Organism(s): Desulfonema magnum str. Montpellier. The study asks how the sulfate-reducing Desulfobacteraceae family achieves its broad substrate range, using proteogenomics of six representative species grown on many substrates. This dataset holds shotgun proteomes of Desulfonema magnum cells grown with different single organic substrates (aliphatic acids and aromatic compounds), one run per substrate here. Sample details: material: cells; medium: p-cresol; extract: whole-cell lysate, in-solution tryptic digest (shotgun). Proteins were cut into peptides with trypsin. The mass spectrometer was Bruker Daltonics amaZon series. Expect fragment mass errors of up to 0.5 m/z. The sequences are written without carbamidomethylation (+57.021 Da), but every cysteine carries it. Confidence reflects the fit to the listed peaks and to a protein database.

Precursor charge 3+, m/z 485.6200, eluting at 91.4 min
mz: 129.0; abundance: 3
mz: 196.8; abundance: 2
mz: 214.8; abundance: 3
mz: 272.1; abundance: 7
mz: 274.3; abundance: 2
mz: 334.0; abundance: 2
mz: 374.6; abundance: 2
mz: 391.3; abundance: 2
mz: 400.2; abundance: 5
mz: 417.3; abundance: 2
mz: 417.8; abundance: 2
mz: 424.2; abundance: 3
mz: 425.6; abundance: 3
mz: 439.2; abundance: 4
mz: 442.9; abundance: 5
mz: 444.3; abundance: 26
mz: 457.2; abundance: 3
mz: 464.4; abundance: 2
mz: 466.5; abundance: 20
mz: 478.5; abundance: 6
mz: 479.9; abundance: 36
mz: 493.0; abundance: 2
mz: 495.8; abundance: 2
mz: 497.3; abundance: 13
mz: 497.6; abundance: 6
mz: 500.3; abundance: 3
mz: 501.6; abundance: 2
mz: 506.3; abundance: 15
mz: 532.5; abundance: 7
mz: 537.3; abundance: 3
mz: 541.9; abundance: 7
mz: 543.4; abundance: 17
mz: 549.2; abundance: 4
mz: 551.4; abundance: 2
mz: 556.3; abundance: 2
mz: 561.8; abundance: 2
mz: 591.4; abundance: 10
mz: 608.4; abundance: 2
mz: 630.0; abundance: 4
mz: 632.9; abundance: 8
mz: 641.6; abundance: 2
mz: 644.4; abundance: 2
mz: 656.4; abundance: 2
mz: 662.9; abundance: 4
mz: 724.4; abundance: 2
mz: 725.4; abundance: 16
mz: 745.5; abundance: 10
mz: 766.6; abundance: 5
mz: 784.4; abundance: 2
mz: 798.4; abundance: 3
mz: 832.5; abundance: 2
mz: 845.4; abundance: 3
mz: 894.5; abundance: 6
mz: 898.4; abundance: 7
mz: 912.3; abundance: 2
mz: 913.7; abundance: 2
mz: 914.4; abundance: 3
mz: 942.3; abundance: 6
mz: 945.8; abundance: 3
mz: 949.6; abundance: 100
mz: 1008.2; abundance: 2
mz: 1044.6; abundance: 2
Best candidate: IKVNTDQLVAVVR
How sure: confident, 99%
Modified residues: none
Elemental formula: C64H115N19O19
Theoretical neutral mass: 1453.8617 Da
Precursor mass error: -16.1 ppm
Cleavages seen: 7 of 12
Protein: Electron transfer flavoprotein subunit alpha (BamP, A0A975BSN3)
Position in protein: 141-153
Observed mass: 1453.838 Da
Residues the ladder does not order: I1-T5, V12-R13
Annotated peaks: 274.3 -> y(2) | 400.2 -> b(7)^2 | 444.3 -> y(4) | 479.9 -> precursor-H2O^3 | 497.3 -> b(9)-H2O^2 | 506.3 -> b(9)^2 | 541.9 -> b(10)^2 | 543.4 -> y(5) | 556.3 -> b(5) | 591.4 -> b(11)^2 | 656.4 -> y(6) | 784.4 -> y(7) | 894.5 -> b(8)-H2O